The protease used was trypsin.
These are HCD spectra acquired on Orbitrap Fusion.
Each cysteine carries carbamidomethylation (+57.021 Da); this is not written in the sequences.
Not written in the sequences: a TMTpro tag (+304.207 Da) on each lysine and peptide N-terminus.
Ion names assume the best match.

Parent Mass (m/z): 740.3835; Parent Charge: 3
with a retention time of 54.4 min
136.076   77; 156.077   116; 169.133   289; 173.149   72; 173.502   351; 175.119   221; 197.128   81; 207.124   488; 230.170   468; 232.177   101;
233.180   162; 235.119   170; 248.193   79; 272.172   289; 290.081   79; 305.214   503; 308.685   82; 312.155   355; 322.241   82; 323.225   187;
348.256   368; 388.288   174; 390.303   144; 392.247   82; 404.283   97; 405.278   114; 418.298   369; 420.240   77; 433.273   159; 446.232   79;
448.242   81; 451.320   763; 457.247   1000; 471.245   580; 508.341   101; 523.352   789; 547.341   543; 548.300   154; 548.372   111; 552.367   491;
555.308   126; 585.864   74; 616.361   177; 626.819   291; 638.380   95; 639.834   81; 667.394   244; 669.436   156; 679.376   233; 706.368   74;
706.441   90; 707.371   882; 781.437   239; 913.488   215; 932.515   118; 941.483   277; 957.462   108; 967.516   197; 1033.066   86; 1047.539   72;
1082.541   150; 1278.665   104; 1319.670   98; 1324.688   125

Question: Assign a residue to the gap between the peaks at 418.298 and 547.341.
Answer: The observed gap, 129.043, agrees with the residue mass of glutamate (E), 129.043.

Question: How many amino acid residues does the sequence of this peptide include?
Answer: Number of residues: 13.

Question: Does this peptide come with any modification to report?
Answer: No, nothing to report.

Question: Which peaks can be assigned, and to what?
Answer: 451.320 is y1, 552.367 is y2, 667.394 is y3, 781.437 is y4, 967.516 is y5, 1082.541 is y6, 1278.665 is y8, 639.834 is y8^2, 418.298 is b1, 547.341 is b2, 707.371 is b3, 941.483 is b5, 471.245 is b5^2, 626.819 is b8^2, 390.303 is a1, 679.376 is a3, 913.488 is a5, 312.155 is int(PVD), 305.214 is tag ion

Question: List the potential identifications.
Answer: IECPHPVDWNDTK, very strong

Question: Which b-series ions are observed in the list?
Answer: b1, b2, b3, b5 and b8.